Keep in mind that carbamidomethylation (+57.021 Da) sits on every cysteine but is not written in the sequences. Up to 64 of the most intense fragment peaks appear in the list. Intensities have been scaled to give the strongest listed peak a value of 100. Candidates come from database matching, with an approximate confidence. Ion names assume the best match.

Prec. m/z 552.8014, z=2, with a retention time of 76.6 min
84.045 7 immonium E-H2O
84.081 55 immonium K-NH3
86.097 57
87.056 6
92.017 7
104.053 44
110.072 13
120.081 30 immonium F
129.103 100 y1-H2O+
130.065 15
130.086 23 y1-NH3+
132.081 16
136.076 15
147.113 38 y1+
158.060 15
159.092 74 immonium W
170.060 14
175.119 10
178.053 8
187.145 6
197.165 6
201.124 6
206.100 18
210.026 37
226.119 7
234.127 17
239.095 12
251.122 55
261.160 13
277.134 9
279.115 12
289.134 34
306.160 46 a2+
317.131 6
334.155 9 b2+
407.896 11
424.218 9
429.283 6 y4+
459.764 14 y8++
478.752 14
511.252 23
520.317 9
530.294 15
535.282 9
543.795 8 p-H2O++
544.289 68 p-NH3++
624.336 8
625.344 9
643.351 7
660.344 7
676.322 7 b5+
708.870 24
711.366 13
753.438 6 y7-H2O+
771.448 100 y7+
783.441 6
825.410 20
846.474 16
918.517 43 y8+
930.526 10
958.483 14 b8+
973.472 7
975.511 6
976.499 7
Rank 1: WFGERPGKK - 95%
PTMs: none | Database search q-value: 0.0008 | Neutral mass: 1103.588 Da
Probably co-isolated: MFNSISYNK (2+, m/z 552.26): b2+ 279.12, y3+ 424.22, y4+ 511.25, y5+ 624.34, y6+ 711.37, y7+ 825.41

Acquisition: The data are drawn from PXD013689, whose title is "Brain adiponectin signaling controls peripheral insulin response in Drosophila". Sample origin: Drosophila melanogaster. Sample details: material: whole larvae lysate; extract: anti-Myc immunoprecipitation. The proteins had been digested by trypsin. The experiment used Q Exactive as its mass spectrometer.